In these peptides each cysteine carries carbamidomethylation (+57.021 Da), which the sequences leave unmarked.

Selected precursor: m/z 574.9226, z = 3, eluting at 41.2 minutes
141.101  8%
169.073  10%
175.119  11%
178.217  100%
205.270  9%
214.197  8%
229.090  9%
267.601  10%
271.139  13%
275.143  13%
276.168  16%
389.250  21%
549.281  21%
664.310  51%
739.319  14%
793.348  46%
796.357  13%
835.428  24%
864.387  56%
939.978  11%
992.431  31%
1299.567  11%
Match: MNNEK(gg)QAEDCITR
Posterior probability: 99%
Elemental formula: C66H111N23O27S2
Mass error: -0.1 ppm
Backbone bonds with an ion: 9 of 12
Source protein: Glutathione S-transferase LANCL1 (LANCL1, O43813)
Precursor neutral mass: 1721.746 Da
Peak labels: 864.387 [y7], 664.310 [y5], 793.348 [y6], 992.431 [y8], 389.250 [y3], 549.281 [y4], 276.168 [y2], 275.143 [y4^2], 796.357 [y12^2], 175.119 [y1]

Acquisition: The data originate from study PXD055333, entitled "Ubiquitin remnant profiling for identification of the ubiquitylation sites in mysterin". The sample material stems from Homo sapiens. Sample conditions: strain: HEK293T; material: cells; genotype: mysterin wild type overexpression; extract: K-ε-GG ubiquitin remnant peptide enrichment. Protein digestion was performed with trypsin. Fragmentation was carried out by HCD, with Orbitrap Fusion Lumos as the instrument.